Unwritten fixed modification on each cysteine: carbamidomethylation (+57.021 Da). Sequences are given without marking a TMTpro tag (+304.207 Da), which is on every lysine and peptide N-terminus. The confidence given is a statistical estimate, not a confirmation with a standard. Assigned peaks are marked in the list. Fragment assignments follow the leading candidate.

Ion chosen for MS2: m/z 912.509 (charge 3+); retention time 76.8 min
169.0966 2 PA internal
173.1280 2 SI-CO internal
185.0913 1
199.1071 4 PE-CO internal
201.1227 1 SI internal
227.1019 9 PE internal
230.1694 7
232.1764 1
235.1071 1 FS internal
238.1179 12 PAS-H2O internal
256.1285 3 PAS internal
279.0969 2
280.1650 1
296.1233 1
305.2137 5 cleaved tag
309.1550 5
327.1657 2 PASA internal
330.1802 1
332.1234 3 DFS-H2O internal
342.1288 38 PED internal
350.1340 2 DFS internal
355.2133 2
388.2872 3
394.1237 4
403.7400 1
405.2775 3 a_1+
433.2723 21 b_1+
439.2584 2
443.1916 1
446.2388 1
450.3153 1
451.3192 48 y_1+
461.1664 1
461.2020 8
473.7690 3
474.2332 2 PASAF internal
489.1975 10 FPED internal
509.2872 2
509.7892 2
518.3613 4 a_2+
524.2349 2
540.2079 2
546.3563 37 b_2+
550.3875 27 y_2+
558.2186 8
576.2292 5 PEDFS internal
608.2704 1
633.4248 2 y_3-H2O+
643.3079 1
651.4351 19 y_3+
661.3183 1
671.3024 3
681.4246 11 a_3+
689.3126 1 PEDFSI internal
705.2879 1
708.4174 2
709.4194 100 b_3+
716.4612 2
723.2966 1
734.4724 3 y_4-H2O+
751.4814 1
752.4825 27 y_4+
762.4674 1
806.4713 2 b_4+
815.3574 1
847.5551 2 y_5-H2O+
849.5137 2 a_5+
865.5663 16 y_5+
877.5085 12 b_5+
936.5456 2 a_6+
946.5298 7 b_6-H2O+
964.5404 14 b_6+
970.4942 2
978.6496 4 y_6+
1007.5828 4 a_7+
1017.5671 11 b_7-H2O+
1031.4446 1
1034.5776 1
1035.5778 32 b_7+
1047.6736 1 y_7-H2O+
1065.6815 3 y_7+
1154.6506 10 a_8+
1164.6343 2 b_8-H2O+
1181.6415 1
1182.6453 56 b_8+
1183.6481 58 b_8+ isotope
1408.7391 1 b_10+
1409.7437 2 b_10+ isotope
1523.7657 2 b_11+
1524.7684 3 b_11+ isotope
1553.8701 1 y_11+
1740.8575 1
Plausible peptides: {"QLYPASAFPEDFSILTTVK": "99%"}
PTMs: only the fixed ones
Molecular formula: C116[13C]14H201N23[15N]4O36
Share of listed intensity explained: 88%
Bonds covered: 17 of 18
Species: Homo sapiens

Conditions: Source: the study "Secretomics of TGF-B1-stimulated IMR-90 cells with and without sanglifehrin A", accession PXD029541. This sample is of Homo sapiens origin. The digesting enzyme was trypsin.